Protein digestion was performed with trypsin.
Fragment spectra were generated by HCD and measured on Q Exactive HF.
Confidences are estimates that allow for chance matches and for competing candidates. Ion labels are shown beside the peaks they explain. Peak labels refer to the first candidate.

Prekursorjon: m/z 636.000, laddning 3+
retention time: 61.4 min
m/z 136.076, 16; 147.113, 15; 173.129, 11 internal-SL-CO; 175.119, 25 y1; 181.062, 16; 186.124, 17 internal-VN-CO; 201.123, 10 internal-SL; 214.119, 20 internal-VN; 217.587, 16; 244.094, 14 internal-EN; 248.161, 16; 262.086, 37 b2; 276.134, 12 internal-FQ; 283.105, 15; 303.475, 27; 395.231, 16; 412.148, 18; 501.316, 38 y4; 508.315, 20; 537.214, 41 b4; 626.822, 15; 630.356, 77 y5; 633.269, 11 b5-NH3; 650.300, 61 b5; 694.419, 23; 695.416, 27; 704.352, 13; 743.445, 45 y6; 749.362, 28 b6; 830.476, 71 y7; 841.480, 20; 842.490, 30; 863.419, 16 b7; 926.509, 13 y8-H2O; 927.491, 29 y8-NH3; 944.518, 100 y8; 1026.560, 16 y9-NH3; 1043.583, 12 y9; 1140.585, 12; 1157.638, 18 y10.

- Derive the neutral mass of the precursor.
  The calculation (m/z − 1.00728) × 3 returns 1904.978 Da.

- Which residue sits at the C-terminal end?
  Arginine, symbol R.

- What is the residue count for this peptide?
  The peptide is 16 residues long.

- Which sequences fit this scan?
  NM(+15.99)FQLVNVNSLENVIR
Confidence: 99%